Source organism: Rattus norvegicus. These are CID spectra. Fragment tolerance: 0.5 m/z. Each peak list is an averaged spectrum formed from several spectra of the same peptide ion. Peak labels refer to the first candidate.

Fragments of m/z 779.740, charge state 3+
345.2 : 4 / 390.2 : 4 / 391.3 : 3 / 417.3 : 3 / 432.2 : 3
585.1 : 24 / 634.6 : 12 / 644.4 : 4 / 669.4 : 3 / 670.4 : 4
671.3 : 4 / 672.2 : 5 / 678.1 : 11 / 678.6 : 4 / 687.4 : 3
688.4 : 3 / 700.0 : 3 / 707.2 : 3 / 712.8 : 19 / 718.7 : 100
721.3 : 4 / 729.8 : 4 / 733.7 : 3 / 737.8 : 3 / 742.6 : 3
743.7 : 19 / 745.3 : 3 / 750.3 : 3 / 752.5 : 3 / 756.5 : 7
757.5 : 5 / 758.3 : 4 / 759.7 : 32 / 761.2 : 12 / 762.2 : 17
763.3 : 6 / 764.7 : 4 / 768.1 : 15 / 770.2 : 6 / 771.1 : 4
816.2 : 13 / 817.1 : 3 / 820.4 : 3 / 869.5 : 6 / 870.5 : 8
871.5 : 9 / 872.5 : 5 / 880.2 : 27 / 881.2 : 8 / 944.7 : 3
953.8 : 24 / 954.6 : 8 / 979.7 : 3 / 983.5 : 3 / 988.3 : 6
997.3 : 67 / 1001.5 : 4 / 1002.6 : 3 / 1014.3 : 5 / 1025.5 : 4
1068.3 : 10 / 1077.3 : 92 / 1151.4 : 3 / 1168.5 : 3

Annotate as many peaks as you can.
1168.5 → y10
634.6 → y11++
678.1 → y12++
759.7 → y13++
816.2 → y14++
880.2 → y15++
953.8 → y16++
997.3 → y17++
1077.3 → y18++
718.7 → y18+++
345.2 → b3
432.2 → b4
707.2 → b6
820.4 → b7
983.5 → b8
1068.3 → y18-H2O++
585.1 → y10++ or b10++

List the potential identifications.
ALC[Carbamidomethyl]SFQIYSVPWKGTHTLTK
Chance of being right: 99%

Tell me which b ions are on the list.
b3, b4, b6, b7 and b8.

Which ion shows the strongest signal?
The peak at m/z 718.7 comes from y18+++, that is, the last 18 residues (CSFQIYSVPWKGTHTLTK), charge 3+.